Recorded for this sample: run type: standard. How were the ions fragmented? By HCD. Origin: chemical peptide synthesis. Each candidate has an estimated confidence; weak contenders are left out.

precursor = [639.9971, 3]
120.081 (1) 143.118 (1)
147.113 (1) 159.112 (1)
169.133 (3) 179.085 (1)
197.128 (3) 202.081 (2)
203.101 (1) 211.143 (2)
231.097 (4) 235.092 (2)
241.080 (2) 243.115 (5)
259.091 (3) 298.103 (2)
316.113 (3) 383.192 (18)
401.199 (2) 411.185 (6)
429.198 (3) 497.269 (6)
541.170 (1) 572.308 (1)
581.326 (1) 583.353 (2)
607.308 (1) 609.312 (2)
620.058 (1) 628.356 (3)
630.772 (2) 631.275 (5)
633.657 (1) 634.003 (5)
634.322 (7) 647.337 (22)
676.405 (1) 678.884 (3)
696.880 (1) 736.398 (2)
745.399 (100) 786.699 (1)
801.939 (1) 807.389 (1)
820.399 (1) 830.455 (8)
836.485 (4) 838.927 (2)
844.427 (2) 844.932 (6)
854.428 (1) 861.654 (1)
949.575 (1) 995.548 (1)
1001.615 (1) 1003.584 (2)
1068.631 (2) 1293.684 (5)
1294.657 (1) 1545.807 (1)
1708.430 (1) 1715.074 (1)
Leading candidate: EEGLPVPELFTDPLFSK [0.90]
Formula: C90H136N18O28
Monoisotopic mass: 1916.9771 Da
Precursor mass error: -4.0 ppm
Matched intensity: 67%
Measured neutral mass: 1916.969 Da
Peaks accounted for: 120.081 imm. F; 147.113 y1; 169.133 int PV-28; 197.128 int PV; 211.143 int LP; 231.097 a2; 241.080 b2-18; 259.091 b2; 298.103 b3-18; 316.113 b3; 401.199 a4; 411.185 b4-18; 429.198 b4; 607.308 b6-18; 634.003 prec-18^3; 634.322 prec-17^3; 647.337 y11^2; 696.880 y12^2; 736.398 y13-18^2; 745.399 y13^2; 801.939 y14^2; 830.455 y15^2; 1293.684 y11